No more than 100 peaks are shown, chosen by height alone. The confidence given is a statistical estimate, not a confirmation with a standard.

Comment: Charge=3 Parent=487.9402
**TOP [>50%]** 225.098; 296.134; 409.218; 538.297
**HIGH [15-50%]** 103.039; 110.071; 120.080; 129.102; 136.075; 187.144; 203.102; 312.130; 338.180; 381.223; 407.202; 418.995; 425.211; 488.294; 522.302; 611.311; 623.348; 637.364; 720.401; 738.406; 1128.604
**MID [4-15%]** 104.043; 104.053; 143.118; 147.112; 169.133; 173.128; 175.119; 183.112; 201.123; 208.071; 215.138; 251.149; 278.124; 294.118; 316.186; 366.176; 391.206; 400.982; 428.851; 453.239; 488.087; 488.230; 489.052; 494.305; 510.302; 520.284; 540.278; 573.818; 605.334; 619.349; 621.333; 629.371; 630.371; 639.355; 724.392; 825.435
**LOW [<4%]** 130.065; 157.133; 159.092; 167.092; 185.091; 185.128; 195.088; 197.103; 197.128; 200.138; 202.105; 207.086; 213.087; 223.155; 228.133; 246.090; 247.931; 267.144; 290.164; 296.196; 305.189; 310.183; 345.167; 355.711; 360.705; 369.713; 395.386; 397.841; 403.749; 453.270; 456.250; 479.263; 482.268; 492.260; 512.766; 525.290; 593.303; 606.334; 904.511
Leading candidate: SHSLLVTLASHLPS [near certain, 99%]
Modifications: none
Formula: C65H108N18O20
Explained intensity: 69%
Bond coverage: 11 of 13
Protein: Hemoglobin subunit alpha (HBA, P01966)
Location: 103-116
Organism: Bos taurus
Observed mass: 1460.799 Da
Stretches of unproven order: S1-H2, P13-S14
Ion assignments:
- 110.071: H immonium
- 157.133: internal LA-CO
- 173.128: internal SL-CO
- 183.112: internal SL-H2O
- 185.091: y_2-H2O
- 185.128: internal LA
- 187.144: internal TL-CO
- 197.103: a_2
- 197.128: internal TL-H2O
- 201.123: internal SL
- 203.102: y_2
- 207.086: b_2-H2O
- 215.138: internal TL
- 223.155: internal HL-CO
- 225.098: b_2
- 251.149: internal HL
- 278.124: internal ASH-H2O
- 294.118: b_3-H2O
- 296.134: internal ASH
- 310.183: b_6-H2O++
- 312.130: b_3
- 316.186: y_3
- 338.180: internal HSL
- 360.705: b_7-H2O++
- 369.713: b_7++
- 407.202: b_4-H2O
- 409.218: internal LASH
- 425.211: b_4
- 453.239: y_4
- 482.268: precursor-NH3+++
- 510.302: y_10-H2O++
- 520.284: b_5-H2O
- 538.297: b_5
- 540.278: y_5
- 573.818: b_11++
- 593.303: y_6-H2O
- 611.311: y_6
- 619.349: y_12++
- 630.371: b_12++
- 637.364: b_6
- 720.401: b_7-H2O
- 724.392: y_7
- 738.406: b_7
- 825.435: y_8
- 904.511: b_9-H2O
- 1128.604: b_11-H2O

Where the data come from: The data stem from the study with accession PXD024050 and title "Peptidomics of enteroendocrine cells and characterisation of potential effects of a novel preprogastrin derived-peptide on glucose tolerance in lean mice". The sample derives from Mus musculus. Measurement was carried out with no protease digestion. The mass spectrometer was Q Exactive.